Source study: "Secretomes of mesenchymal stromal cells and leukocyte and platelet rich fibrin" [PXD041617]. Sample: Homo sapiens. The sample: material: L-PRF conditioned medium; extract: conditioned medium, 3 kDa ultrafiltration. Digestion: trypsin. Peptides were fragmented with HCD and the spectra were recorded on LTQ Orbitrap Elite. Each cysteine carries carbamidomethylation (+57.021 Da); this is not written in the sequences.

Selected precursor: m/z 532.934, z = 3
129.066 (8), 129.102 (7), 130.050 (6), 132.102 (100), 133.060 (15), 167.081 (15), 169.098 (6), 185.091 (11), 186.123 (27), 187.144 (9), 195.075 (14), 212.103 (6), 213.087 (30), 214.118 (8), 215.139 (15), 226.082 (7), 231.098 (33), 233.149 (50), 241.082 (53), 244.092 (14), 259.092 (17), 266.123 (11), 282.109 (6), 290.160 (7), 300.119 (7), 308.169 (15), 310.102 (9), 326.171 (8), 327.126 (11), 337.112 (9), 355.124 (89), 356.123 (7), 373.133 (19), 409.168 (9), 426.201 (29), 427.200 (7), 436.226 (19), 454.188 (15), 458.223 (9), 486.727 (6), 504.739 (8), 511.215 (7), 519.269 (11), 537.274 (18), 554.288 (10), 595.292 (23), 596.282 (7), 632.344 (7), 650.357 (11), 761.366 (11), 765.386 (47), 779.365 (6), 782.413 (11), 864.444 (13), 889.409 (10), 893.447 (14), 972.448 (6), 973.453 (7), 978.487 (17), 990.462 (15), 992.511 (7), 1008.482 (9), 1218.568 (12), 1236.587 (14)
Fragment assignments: {"y1": 132.102, "y2": 233.149, "b2": 259.092, "b3": 373.133, "b7": 779.365, "b9": 1008.482, "b9^2": 504.739, "b11": 1236.587, "y2-18": 215.139, "y4-18": 458.223, "y10-18^2": 554.288, "b2-18": 241.082, "b3-18": 355.124, "b4-18": 454.188, "b5-18": 511.215, "b8-18": 889.409, "b9-18": 990.462, "b11-18": 1218.568, "a2": 231.098, "NV-28 internal": 186.123, "NV internal": 214.118, "EN-18 internal": 226.082, "EN internal": 244.092, "HQ internal": 266.123, "GLH internal": 308.169, "GLHQ internal": 436.226}
Best hit: EENVGLHQTLDQTL, confident, 99%
Share of listed intensity explained: 57%
Taxon: Homo sapiens
Observed mass: 1595.780 Da
Peptide ends: one end was not made by the enzyme